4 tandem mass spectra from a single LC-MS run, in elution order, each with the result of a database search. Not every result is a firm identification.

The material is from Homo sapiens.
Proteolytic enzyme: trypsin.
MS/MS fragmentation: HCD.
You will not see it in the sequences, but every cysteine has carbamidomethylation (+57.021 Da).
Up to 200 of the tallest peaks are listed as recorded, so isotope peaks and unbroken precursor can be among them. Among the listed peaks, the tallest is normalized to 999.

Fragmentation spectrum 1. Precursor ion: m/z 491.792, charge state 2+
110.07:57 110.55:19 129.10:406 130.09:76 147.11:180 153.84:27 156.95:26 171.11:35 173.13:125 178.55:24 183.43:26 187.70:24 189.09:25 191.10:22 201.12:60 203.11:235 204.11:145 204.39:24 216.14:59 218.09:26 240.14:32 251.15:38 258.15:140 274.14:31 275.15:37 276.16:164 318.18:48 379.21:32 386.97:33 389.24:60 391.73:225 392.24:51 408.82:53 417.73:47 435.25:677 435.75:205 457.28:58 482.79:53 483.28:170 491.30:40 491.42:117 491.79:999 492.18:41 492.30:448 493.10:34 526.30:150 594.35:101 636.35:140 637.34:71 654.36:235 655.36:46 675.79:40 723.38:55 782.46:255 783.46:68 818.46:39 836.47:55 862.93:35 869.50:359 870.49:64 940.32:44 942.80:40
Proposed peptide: LSKQHLEK
Probability: 0.99
Marked peaks: 110.07 (Imm-H) | 129.10 (y1-H2O) | 130.09 (y1-NH3) | 147.11 (y1) | 173.13 (a2) | 201.12 (b2) | 216.14 (int SK) | 251.15 (int HL) | 258.15 (y2-H2O) | 276.16 (y2) | 389.24 (y3) | 391.73 (y6++) | 392.24 (y6++ iso1) | 435.25 (y7++) | 435.75 (y7++ iso1) | 457.28 (b4) | 482.79 (parent-H2O++) | 483.28 (parent-NH3++) | 491.79 (parent++) | 492.30 (parent++ iso1) | 526.30 (y4) | 594.35 (b5) | 636.35 (y5-H2O) | 637.34 (y5-NH3) | 654.36 (y5) | 782.46 (y6) | 783.46 (y6 iso1) | 818.46 (b7-H2O) | 836.47 (b7) | 869.50 (y7)

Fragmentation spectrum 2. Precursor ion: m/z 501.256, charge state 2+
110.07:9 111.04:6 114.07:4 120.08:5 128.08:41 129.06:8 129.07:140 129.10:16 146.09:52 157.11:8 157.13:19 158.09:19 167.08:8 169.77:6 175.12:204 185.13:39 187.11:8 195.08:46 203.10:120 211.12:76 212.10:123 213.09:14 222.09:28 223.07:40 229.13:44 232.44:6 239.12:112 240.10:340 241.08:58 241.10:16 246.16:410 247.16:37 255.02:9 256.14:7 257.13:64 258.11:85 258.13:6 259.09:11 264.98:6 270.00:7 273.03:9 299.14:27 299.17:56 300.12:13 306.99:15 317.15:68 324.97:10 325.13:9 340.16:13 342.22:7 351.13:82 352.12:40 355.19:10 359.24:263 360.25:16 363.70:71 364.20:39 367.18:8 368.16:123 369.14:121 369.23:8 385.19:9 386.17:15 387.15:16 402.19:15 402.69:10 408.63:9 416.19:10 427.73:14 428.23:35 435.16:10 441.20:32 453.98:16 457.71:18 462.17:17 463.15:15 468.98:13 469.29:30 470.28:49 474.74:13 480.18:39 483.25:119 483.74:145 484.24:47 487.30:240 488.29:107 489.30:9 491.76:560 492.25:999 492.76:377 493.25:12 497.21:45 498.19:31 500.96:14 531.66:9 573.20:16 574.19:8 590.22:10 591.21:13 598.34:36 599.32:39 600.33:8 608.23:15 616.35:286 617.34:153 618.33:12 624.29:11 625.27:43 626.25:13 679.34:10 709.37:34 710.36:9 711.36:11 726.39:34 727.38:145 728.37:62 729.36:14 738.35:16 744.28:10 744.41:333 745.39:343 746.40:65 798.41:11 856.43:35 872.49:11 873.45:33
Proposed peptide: QQQ[Deamidated]EQIAR
Probability: 0.60
Other possibilities: QQ[Deamidated]QEQIAR, probability 0.40
Too few site-determining ions to place the modification firmly.
Marked peaks for the first candidate: 157.11 (y1-H2O) | 157.13 (int IA-CO) | 158.09 (y1-NH3) | 175.12 (y1) | 185.13 (int IA) | 229.13 (a2) | 239.12 (b2-H2O) | 240.10 (b2-NH3) | 241.08 (int Q[Deamidated]E-H2O) | 241.10 (b2-NH3 iso1) | 246.16 (y2) | 247.16 (y2 iso1) | 257.13 (b2) | 258.11 (int QQ[Deamidated]) | 258.13 (b2 iso1) | 259.09 (int Q[Deamidated]E) | 342.22 (y3-NH3) | 359.24 (y3) | 360.25 (y3 iso1) | 364.20 (y6-H2O++) | 368.16 (b3-H2O) | 369.14 (b3-NH3) | 386.17 (b3) | 387.15 (int QQ[Deamidated]E) | 428.23 (y7-H2O++) | 469.29 (y4-H2O) | 470.28 (y4-NH3) | 487.30 (y4) | 492.25 (parent-H2O++) | 492.76 (parent-H2O++ iso1) | 493.25 (parent-H2O++ iso2) | 497.21 (b4-H2O) | 498.19 (b4-NH3) | 598.34 (y5-H2O) | 599.32 (y5-NH3) | 600.33 (y5-NH3 iso1) | 616.35 (y5) | 626.25 (b5-NH3) | 727.38 (y6-H2O) | 728.37 (y6-NH3) | 738.35 (b6-H2O) | 745.39 (y6) | 746.40 (y6 iso1) | 856.43 (y7-NH3) | 873.45 (y7)

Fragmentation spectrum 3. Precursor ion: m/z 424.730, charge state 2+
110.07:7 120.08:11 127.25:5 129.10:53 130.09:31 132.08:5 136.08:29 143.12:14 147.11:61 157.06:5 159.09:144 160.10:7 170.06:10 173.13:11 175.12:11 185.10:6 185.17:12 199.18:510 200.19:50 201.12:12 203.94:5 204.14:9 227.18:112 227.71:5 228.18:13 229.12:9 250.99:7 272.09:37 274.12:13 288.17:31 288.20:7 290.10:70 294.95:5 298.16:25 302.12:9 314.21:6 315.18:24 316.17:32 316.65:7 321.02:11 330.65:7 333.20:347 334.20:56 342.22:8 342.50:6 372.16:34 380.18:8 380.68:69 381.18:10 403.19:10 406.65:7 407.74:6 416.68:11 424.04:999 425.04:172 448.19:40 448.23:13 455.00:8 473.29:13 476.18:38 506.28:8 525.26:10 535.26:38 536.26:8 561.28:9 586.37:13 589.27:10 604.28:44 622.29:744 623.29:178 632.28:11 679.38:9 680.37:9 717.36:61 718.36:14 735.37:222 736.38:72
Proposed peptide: LLSSDWK
Probability: 0.90
Marked peaks: 129.10 (y1-H2O) | 130.09 (y1-NH3) | 147.11 (y1) | 159.09 (Imm-W) | 160.10 (Imm-W iso1) | 173.13 (int LS-CO) | 199.18 (a2) | 200.19 (a2 iso1) | 201.12 (int LS) | 227.18 (b2) | 228.18 (b2 iso1) | 272.09 (int SSD-H2O) | 274.12 (int DW-CO) | 290.10 (int SSD) | 302.12 (int DW) | 315.18 (y2-H2O) | 316.17 (y2-NH3) | 333.20 (y2) | 334.20 (y2 iso1) | 403.19 (int LSSD) | 476.18 (int SSDW) | 535.26 (y4) | 536.26 (y4 iso1) | 604.28 (y5-H2O) | 622.29 (y5) | 623.29 (y5 iso1) | 717.36 (y6-H2O) | 718.36 (y6-H2O iso1) | 735.37 (y6) | 736.38 (y6 iso1)

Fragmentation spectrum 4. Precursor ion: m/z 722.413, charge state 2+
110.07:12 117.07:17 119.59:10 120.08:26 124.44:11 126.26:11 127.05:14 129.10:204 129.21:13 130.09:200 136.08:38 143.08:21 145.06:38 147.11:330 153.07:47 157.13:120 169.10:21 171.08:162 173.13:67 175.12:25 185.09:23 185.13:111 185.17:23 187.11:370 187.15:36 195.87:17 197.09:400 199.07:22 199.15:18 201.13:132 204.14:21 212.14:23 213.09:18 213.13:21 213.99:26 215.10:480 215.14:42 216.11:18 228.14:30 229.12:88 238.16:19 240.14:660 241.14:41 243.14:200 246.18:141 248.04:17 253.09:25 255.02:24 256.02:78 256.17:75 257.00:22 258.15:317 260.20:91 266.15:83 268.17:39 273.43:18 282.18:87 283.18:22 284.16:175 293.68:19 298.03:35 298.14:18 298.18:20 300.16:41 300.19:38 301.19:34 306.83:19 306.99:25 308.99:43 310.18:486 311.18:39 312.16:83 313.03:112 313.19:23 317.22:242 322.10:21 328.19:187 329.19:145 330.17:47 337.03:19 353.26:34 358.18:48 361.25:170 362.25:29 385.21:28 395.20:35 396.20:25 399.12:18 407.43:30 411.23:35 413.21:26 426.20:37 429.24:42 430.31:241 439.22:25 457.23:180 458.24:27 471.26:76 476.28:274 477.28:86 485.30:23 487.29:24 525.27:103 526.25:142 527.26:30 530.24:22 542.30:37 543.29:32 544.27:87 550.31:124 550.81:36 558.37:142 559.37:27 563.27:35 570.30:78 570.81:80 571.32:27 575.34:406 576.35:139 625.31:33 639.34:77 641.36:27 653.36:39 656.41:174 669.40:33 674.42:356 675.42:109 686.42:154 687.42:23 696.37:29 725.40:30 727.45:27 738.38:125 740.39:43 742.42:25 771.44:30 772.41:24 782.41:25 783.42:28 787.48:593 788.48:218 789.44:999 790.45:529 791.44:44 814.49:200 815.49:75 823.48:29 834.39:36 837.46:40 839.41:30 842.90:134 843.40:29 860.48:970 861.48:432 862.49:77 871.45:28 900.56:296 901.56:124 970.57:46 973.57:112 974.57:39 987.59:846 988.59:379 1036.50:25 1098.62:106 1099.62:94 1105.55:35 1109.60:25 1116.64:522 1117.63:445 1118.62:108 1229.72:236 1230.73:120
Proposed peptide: [Acetyl]-RKGSLADVVDTLK
Probability: 0.90
Marked peaks: 129.10 (y1-H2O) | 130.09 (y1-NH3) | 147.11 (y1) | 240.14 (int GSL-H2O) | 241.14 (int GSL-H2O iso1) | 258.15 (int GSL) | 260.20 (y2) | 300.16 (int LAD) | 312.16 (int DTL-H2O) | 329.19 (int GSLA) | 330.17 (int DTL) | 361.25 (y3) | 362.25 (y3 iso1) | 385.21 (int ADVV) | 476.28 (y4) | 477.28 (y4 iso1) | 487.29 (y9++) | 542.30 (b10++) | 550.31 (y11-H2O++) | 550.81 (y11-H2O++ iso1) | 575.34 (y5) | 576.35 (y5 iso1) | 674.42 (y6) | 675.42 (y6 iso1) | 771.44 (y7-H2O) | 772.41 (y7-NH3) | 789.44 (y7) | 790.45 (y7 iso1) | 860.48 (y8) | 861.48 (y8 iso1) | 862.49 (y8 iso2) | 973.57 (y9)